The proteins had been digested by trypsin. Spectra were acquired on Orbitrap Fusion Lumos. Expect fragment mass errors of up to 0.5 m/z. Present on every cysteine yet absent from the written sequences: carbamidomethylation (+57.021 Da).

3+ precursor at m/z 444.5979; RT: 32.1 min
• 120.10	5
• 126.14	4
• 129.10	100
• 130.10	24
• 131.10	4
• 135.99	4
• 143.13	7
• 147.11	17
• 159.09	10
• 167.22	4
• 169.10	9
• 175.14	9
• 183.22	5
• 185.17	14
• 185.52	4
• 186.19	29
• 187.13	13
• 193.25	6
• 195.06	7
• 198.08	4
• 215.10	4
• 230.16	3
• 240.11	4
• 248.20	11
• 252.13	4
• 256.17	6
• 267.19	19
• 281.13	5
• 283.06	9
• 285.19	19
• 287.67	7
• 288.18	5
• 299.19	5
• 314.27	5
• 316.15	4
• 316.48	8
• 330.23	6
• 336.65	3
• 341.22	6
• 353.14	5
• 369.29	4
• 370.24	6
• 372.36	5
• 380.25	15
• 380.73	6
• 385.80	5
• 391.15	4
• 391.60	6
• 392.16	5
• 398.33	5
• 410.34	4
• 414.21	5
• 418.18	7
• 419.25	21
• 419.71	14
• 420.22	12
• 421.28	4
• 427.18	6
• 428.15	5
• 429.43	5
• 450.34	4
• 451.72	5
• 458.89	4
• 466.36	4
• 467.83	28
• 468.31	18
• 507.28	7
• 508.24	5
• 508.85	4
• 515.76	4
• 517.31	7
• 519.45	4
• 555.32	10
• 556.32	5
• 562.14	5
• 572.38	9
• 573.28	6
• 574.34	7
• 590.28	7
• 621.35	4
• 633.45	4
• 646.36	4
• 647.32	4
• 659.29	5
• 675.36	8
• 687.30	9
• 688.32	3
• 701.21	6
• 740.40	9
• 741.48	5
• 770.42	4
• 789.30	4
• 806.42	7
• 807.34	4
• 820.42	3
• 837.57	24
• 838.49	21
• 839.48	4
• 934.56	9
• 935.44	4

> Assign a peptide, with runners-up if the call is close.
* GKVIPPGQHGLTK: confident, 99%

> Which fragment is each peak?
y(1)-H2O 129.10
y(1) 147.11
b(2)-NH3 169.10
b(2) 186.19
y(2)-H2O 230.16
y(2) 248.20
b(3)-H2O 267.19
b(3) 285.19
b(4)-H2O or b(8)-H2O^2 380.25
b(4) 398.33
y(4) 418.18
y(8)^2 419.25
y(9)^2 467.83
y(5) 555.32
y(7) 740.40
y(7) iso1 741.48
y(8) 837.57
y(9) 934.56
y(9) iso1 935.44

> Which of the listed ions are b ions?
b2, b3 and b4.